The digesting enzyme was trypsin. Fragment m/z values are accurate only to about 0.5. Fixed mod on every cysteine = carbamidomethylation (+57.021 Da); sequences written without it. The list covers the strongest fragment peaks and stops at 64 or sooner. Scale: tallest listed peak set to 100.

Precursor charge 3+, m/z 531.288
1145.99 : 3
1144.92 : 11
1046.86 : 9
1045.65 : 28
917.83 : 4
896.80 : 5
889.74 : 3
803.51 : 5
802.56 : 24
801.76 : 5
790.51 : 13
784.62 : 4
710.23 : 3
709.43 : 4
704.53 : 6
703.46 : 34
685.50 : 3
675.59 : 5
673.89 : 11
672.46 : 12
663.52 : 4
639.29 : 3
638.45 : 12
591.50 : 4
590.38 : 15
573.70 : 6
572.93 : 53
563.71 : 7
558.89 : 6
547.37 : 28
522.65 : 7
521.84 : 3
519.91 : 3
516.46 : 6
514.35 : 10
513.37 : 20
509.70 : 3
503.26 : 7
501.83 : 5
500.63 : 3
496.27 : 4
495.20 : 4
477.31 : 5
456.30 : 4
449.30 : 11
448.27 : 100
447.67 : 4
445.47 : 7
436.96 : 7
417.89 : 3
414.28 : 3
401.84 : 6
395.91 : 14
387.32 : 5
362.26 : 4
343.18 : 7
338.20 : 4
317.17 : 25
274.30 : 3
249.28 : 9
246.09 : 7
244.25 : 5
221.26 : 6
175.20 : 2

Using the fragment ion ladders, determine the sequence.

The neutral mass of the precursor (m/z 531.288, 3+) is 1590.842 Da.

y series, read from the C-terminus, starting from water plus a proton (19.018):
y1 175.20: +156.18 = R
y3 317.17: +141.97 = a gap consistent with A + A
y4 448.27: +131.10 = M
y5 547.37: +99.10 = V
y7 790.51: +243.14 = possibly D + K/Q, or E + N, or G + W, or R + S (order not shown)
Beyond the last y ion, up to the whole peptide (MH+): 801.34 = a gap (residues unknown)

b series, N-terminal end first, starting from the mass of a proton (1.007):
b2 249.28: +248.27 = possibly F + T, or M(+15.99) + T (order not shown)
b3 362.26: +112.98 = L/I
b4 477.31: +115.05 = D
b5 590.38: +113.07 = L/I
b6 703.46: +113.08 = L/I
b7 802.56: +99.10 = V
b9 1045.65: +243.09 = possibly D + K/Q, or E + N, or G + W, or R + S (order not shown)

Putting the steps together: [248.27 Da]LDLLV[243.09 Da]VM[141.97 Da]R. This is not a full sequence. Read L as L or I.

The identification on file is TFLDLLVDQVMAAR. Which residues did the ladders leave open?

- TF: calculated 248.116, observed 248.27
- DQ: calculated 243.086, observed 243.09
- AA: calculated 142.074, observed 141.97
Total: 1590.844 Da calculated, 1590.842 Da from the precursor.

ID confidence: 99%
Annotation:
175.20,y1
221.26,a2
249.28,b2
274.30,y5++
317.17,y3
362.26,b3
395.91,y7++
401.84,b7++
445.47,y8++
448.27,y4
477.31,b4
501.83,y9++
547.37,y5
572.93,b10++
590.38,b5
591.50,b5 isotope
638.45,b11++
672.46,y12++
673.89,b12++
685.50,b6-H2O
703.46,b6
704.53,b6 isotope
709.43,b13++
790.51,y7
802.56,b7
803.51,b7 isotope
1045.65,b9